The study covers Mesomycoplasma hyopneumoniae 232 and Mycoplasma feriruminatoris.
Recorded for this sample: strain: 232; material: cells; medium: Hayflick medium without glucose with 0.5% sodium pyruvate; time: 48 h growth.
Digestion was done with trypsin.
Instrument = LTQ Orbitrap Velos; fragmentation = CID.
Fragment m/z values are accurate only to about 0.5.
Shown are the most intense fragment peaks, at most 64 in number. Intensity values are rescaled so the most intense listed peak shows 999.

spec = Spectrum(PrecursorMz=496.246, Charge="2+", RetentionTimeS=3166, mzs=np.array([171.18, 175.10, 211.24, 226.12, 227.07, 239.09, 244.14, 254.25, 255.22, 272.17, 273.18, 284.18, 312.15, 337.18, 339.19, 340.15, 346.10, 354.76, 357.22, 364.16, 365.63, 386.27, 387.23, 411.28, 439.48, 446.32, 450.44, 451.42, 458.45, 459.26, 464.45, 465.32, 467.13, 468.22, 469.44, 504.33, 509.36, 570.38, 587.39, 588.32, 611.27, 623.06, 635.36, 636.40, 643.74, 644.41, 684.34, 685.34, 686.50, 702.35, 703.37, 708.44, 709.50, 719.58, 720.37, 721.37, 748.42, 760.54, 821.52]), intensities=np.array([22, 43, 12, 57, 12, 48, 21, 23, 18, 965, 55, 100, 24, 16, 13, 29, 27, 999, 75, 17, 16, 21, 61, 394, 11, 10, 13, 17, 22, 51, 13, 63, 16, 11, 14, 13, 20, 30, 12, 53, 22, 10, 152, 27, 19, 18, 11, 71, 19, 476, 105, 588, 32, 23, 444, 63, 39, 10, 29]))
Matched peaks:
175.10 y1+
272.17 y2+
387.23 y3+
635.36 y5+
748.42 y6+
244.14 b2+
357.22 b3+
720.37 b6+
254.25 y2-H2O+
226.12 b2-H2O+
340.15 b3-NH3+
588.32 b5-NH3+
702.35 b6-H2O+
636.40 y5+ isotope
721.37 b6+ isotope
Peptide matches:
- QDIFTDPR	almost certain
Modified residues: none
Molecular formula: C43H66N12O15
Theoretical neutral mass: 990.4771 Da
Intensity explained: 45%
Backbone bonds with an ion: 5 of 7
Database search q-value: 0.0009
Observed mass: 990.477 Da